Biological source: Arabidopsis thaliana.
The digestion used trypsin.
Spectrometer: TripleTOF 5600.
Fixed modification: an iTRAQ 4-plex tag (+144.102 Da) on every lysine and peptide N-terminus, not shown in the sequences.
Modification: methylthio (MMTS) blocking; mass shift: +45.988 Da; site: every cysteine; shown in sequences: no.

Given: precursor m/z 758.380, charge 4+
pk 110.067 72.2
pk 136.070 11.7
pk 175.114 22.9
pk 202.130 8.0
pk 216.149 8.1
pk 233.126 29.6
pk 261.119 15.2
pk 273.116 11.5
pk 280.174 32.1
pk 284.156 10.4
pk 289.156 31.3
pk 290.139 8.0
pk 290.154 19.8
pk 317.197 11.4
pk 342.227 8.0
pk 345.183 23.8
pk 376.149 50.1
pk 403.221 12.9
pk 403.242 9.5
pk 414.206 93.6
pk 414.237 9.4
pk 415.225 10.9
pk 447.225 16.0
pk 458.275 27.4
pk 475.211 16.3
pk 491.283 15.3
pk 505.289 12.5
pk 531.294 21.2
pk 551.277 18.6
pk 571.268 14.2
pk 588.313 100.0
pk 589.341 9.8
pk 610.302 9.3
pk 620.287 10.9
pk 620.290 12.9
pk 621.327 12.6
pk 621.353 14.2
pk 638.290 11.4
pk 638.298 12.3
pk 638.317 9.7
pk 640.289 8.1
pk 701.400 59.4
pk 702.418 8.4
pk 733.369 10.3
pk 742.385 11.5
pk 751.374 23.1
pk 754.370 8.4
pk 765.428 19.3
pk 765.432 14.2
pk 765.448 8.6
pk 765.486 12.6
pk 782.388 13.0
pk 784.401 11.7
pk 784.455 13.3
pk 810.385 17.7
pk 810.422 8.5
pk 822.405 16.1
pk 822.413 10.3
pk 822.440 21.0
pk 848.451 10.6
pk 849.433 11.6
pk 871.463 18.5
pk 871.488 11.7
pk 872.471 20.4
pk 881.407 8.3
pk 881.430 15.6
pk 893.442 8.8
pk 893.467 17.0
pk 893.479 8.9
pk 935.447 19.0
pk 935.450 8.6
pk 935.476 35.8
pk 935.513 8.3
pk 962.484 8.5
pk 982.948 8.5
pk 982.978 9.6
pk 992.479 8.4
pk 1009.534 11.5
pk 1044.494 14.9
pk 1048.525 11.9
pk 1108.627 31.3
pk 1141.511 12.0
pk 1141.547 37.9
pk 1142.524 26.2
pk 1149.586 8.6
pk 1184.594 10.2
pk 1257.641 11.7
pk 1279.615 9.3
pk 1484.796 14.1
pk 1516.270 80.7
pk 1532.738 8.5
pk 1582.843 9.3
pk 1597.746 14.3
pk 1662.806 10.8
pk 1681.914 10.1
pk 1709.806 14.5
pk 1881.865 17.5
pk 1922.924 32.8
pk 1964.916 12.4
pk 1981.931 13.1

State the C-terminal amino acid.
Arginine, written R.

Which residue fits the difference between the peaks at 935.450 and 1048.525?
Delta = 113.075; match: leucine or isoleucine (L/I) (residue mass 113.084).

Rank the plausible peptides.
1. GPDHSLAAFSGHM(+15.99)QLGDTLSM(+15.99)LGQIDR, probability 90%

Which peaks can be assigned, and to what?
b1: 202.130
y2-NH3: 273.116
y2: 290.139
y3: 403.221
b3: 414.206
b8^2+: 447.225
y4: 531.294
b4: 551.277
y5: 588.313
a5: 610.302
b5-H2O: 620.290
b5: 638.298
y6: 701.400
b6-H2O: 733.369
b6: 751.374
b7: 822.413
y8-CH4SO: 871.463
y8-CH4SO isotope: 872.471
b8: 893.467
y8: 935.450
b18-H2O^2+: 982.948
y9: 1048.525
y10: 1149.586
b11: 1184.594
y12-CH4SO: 1257.641
b15: 1709.806
b17: 1881.865
b18-H2O: 1964.916

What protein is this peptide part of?
Protein KINESIN LIGHT CHAIN-RELATED 1 (KLCR1, O81629), residues 175 to 201.

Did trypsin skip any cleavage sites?
None were missed.

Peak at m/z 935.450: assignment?
m/z 935.450 represents y8, namely the last 8 residues (SMLGQIDR), charge 1+.